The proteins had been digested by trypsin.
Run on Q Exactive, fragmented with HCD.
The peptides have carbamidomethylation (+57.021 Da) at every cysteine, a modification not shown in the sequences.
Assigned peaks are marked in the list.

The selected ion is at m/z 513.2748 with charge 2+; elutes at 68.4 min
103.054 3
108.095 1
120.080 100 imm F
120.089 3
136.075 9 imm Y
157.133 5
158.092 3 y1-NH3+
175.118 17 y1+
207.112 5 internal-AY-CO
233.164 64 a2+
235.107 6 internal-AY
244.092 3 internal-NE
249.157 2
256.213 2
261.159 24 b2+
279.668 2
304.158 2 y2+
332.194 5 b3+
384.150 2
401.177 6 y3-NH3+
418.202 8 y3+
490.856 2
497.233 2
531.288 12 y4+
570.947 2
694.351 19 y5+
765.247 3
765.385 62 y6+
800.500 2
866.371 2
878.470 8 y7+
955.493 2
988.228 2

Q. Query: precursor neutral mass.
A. In daltons, 1024.535, from (m/z − 1.00728) × 2.

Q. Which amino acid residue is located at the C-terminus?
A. R (arginine).

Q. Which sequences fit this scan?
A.
1) FLAYINER, 0.99

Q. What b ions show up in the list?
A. b2 and b3.

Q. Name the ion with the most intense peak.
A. m/z 120.080 represents imm F, namely the immonium ion of phenylalanine.

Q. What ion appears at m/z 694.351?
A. mz=694.351; ion=y5+; description=the last 5 residues (YINER), charge 1+